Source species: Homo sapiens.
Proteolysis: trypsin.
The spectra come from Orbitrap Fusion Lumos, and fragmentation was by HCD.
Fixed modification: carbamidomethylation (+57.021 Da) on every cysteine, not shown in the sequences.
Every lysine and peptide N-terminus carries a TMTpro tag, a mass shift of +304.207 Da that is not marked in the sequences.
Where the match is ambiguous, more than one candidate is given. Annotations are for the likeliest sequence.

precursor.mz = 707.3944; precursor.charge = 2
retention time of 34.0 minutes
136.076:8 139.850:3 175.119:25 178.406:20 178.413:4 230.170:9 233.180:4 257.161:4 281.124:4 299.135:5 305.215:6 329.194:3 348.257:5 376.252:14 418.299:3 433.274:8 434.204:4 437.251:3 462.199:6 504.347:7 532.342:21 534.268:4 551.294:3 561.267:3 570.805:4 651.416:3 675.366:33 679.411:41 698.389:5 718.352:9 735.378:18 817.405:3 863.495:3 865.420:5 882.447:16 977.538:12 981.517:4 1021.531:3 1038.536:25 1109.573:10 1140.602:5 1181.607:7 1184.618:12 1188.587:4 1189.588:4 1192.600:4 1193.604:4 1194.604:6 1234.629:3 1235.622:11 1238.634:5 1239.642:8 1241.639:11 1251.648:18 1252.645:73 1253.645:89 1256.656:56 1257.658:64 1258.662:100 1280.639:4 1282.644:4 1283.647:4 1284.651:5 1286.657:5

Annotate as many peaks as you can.
- 679.41: b(4)
- 1038.54: y(9)
- 175.12: y(1)
- 532.34: b(3)
- 735.38: y(6)
- 882.45: y(7)
- 376.25: b(1)
- 977.54: b(7)
- 718.35: y(6)-NH3
- 433.27: b(2)
- 136.08: imm. Y
- 504.35: a(3)
- 305.22: tag ion
- 462.20: PSNY internal
- 1140.60: b(8)
- 698.39: prec-H2O(2+)
- 299.14: PSN internal
- 348.26: a(1)
- 865.42: y(7)-NH3
- 981.52: y(8)
- 281.12: PSN-H2O internal
- 534.27: y(4)-NH3
- 257.16: y(2)-NH3
- 651.42: a(4)
- 561.27: PSNYV internal
- 863.50: b(6)
- 437.25: y(3)
- 551.29: y(4)

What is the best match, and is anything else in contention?
AGVFPSNYVR
Est. probability: 0.99